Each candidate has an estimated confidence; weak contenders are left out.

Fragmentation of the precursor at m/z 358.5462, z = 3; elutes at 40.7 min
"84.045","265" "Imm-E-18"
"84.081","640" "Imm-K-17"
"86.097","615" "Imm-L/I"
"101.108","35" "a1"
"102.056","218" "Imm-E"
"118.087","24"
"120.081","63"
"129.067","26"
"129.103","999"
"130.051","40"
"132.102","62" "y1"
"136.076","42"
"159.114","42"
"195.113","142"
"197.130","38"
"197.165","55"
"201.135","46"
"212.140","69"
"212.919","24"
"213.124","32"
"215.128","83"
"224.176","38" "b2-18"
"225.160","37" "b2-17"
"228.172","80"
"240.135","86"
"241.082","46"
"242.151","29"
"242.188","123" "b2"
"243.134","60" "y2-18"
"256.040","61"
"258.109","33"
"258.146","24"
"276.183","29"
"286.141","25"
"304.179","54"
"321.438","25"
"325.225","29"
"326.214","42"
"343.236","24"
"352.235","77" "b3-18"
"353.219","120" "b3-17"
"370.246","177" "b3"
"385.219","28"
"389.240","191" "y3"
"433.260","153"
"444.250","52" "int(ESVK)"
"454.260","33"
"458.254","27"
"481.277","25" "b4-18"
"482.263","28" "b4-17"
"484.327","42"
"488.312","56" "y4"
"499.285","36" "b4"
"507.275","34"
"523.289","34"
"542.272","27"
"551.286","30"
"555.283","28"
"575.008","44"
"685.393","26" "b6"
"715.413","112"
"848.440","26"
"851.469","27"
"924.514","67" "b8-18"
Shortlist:
1. KLQESVKEI (0.99)
Mods: none | Elemental formula: C47H84N12O16 | Share of listed intensity explained: 50% | Source protein: BBSome complex member BBS5 (BBS5, Q8N3I7)

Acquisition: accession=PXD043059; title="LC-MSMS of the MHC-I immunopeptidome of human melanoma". The sample derives from Homo sapiens. Sample preparation did not include digestion with a protease. Measured on orbitrap.